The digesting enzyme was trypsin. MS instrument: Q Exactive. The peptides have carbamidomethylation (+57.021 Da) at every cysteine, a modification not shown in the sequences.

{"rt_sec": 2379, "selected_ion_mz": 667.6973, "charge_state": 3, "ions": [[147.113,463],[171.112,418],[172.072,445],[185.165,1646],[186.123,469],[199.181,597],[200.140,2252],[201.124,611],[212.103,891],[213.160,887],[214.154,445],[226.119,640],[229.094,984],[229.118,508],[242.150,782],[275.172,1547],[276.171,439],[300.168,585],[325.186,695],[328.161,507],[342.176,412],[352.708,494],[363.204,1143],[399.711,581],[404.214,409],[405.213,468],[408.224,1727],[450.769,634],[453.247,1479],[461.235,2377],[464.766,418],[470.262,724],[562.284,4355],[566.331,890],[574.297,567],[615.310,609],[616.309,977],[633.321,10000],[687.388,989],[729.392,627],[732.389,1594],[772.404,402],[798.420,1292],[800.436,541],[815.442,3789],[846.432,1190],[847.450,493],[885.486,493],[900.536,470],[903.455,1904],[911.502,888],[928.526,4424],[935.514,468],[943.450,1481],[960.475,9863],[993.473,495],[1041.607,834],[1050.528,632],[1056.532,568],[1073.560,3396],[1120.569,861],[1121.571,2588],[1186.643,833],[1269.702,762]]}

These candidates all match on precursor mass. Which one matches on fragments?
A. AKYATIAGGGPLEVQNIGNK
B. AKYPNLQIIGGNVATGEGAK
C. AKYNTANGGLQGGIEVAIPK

(B)
Matched ions (b and y): 5 for A, 22 for B and 3 for C.

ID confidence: very strong
Labelled peaks:
147.113,y1
171.112,int. IG
172.072,int. GN
200.140,b2
201.124,y2-NH3
212.103,int. PN
214.154,int. LQ-CO
229.094,int. GGN
242.150,int. LQ
275.172,y3
276.171,y3 M+1
325.186,int. PNL
328.161,int. GGNV
342.176,int. IGGN
363.204,b3
399.711,b7-NH3++
404.214,y4
408.224,b7++
453.247,int. PNLQ
461.235,y5
464.766,b8++
562.284,y6
566.331,int. PNLQI
574.297,b5
615.310,y7-H2O
633.321,y7
687.388,b6
732.389,y8
798.420,b7-NH3
815.442,b7
846.432,y9
900.536,a8
903.455,y10
911.502,b8-NH3
928.526,b8
943.450,y11-NH3
960.475,y11
1041.607,b9
1056.532,y12-NH3
1073.560,y12
1186.643,y13
1269.702,b12